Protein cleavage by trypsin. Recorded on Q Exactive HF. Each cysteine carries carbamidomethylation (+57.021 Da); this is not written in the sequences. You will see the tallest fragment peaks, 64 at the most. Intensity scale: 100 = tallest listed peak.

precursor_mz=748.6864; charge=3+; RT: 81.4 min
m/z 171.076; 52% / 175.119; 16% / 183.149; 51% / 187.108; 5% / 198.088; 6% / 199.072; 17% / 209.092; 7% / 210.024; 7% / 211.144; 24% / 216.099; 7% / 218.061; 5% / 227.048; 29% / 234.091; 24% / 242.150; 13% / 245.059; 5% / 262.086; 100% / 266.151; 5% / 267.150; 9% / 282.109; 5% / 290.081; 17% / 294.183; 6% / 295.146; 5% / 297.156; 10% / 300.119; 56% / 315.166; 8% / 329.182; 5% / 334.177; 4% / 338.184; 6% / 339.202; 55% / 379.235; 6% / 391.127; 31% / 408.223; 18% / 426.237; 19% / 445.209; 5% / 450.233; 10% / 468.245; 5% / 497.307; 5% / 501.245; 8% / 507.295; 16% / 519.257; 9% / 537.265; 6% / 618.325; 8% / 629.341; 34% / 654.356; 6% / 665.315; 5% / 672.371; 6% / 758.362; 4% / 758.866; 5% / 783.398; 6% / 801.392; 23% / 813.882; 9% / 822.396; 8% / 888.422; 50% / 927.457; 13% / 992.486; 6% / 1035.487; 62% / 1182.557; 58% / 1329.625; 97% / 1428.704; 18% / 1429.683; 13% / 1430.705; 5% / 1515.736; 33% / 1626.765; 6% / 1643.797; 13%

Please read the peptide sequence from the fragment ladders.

Given a precursor m/z of 748.6864 and a charge of 3+, the neutral mass equals 2243.037 Da.

y series from the C-terminal end, starting value H2O + H+ (19.018):
y1 175.119: +156.101 = R
y2 338.184: +163.065 = Y
y3 501.245: +163.061 = Y
y4 629.341: +128.096 = K
y6 801.392: +172.051 = possibly D + G
y7 888.422: +87.030 = S
y8 1035.487: +147.065 = F
y9 1182.557: +147.070 = F
y10 1329.625: +147.068 = F
y11 1428.704: +99.079 = V
y12 1515.736: +87.032 = S
y13 1643.797: +128.061 = Q
End of the y ladder to MH+: 600.25 = unidentified residues

b series read N-terminus first; origin at a proton (1.007):
b2 262.086: +261.079 = possibly C(+57.02) + T, or M(+15.99) + N
b3 391.127: +129.041 = E

b 391.127 plus y 1643.797 differs from the neutral mass plus two protons by 210.13 = possibly L/I + P

Partial sequence: [gap 261.079]E[gap 210.13]QSVFFFS[gap 172.051]KYYR.

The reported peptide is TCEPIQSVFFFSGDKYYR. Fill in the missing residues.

The gap of 261.079 is TC[Carbamidomethyl], calculated 261.078.
The gap of 210.13 is PI, calculated 210.137.
The gap of 172.051 is GD, calculated 172.048.
The whole peptide comes to 2243.036 Da, against 2243.037 measured.

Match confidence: 0.99
Ion assignments: 175.12: y(1)+, 183.15: PI-CO internal, 187.11: SV internal, 198.09: QS-H2O internal, 211.14: PI internal, 216.10: QS internal, 234.09: a(2)+, 242.15: IQ internal, 262.09: b(2)+, 267.15: FF-CO internal, 290.08: CE internal, 295.15: FF internal, 297.16: QSV-H2O internal, 315.17: QSV internal, 329.18: IQS internal, 334.18: SVF internal, 338.18: y(2)+, 339.20: PIQ internal, 391.13: b(3)+, 426.24: PIQS internal, 468.25: EPIQ internal, 501.25: y(3)+, 629.34: y(4)+, 665.32: y(10)++, 672.37: PIQSVF internal, 758.36: y(12)++, 758.87: y(12)++ iso1, 801.39: y(6)+, 813.88: y(13)-NH3++, 822.40: y(13)++, 888.42: y(7)+, 927.46: y(15)++, 1035.49: y(8)+, 1182.56: y(9)+, 1329.63: y(10)+, 1428.70: y(11)+, 1515.74: y(12)+, 1626.77: y(13)-NH3+, 1643.80: y(13)+